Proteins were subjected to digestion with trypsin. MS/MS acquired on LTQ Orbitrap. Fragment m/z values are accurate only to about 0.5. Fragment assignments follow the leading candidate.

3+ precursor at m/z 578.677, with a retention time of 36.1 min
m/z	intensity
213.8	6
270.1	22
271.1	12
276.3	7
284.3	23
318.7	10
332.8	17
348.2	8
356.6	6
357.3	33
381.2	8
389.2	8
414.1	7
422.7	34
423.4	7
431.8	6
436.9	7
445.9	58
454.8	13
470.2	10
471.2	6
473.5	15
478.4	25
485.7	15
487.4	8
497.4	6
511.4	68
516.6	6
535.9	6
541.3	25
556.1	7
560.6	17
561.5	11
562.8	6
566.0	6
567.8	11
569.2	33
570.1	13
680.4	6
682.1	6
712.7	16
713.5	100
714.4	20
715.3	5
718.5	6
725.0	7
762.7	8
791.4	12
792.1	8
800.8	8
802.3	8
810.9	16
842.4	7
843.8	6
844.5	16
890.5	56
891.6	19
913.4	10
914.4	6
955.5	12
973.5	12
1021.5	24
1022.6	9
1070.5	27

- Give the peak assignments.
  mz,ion
713.5,y6
357.3,y6^2+
844.5,y7
422.7,y7^2+
973.5,y8
1070.5,y9
535.9,y9^2+
454.8,y12^3+
762.7,y13^2+
810.9,y14^2+
541.3,y14^3+
470.2,b4
284.3,b5^2+
332.8,b6^2+
381.2,b7^2+
890.5,b8
445.9,b8^2+
1021.5,b9
511.4,b9^2+
791.4,b14^2+
955.5,y8-H2O
478.4,y8-H2O^2+
436.9,b8-H2O^2+
714.4,y6 13C
891.6,b8 13C
1022.6,b9 13C

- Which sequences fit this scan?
  LPR[+6.0201]PPPPEMPESLK[+6.0201]K[+6.0201] (99%)

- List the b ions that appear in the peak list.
  b4, b5, b6, b7, b8, b9 and b14.

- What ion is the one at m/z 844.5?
  m/z 844.5 is assigned as y7, that is, the last 7 residues (MPESLKK), charge 1+.